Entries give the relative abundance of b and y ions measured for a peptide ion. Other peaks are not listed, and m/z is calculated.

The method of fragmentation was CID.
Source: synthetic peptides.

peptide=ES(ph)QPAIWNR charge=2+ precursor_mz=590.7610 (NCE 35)
175.12 [0.030] [y1] / 289.16 [0.130] [y2] / 297.05 [0.010] [b2]
378.71 [0.070] [y6(2+)] / 425.11 [0.040] [b3] / 442.74 [0.030] [y7(2+)]
475.24 [1.000] [y3] / 522.16 [0.020] [b4] / 526.24 [0.030] [y8(2+)]
659.36 [0.020] [y5] / 706.28 [0.030] [b6] / 756.42 [0.310] [y6]
884.47 [0.010] [y7]

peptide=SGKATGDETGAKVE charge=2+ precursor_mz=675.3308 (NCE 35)
247.13 [0.060] [y2] / 273.16 [0.040] [b3] / 344.19 [0.090] [b4]
375.22 [0.050] [y3] / 445.24 [0.090] [b5] / 446.26 [0.050] [y4]
488.22 [0.020] [b11(2+)] / 502.26 [0.010] [b6] / 503.28 [0.060] [y5]
552.27 [0.130] [b12(2+)] / 601.80 [1.000] [b13(2+)] / 603.30 [0.150] [y12(2+)]
604.33 [0.110] [y6] / 617.29 [0.170] [b7] / 631.81 [0.070] [y13(2+)]
733.37 [0.120] [y7] / 746.33 [0.070] [b8] / 847.38 [0.050] [b9]
848.40 [0.080] [y8] / 904.40 [0.040] [b10] / 905.42 [0.160] [y9]
975.44 [0.280] [b11] / 1006.47 [0.240] [y10] / 1077.51 [0.250] [y11]
1103.53 [0.170] [b12]

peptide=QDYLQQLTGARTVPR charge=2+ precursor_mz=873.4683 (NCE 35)
272.17 [0.020] [y2] / 371.24 [0.010] [y3] / 407.16 [0.010] [b3]
429.25 [0.010] [y8(2+)] / 472.29 [0.020] [y4] / 485.79 [0.020] [y9(2+)]
613.85 [0.010] [y11(2+)] / 670.39 [0.020] [y12(2+)] / 699.43 [0.020] [y6]
751.93 [1.000] [y13(2+)] / 756.45 [0.030] [y7] / 786.41 [0.020] [b14(2+)]
809.44 [0.160] [y14(2+)] / 857.50 [0.030] [y8] / 1274.65 [0.010] [b11]
1474.76 [0.040] [b13] / 1571.82 [0.010] [b14]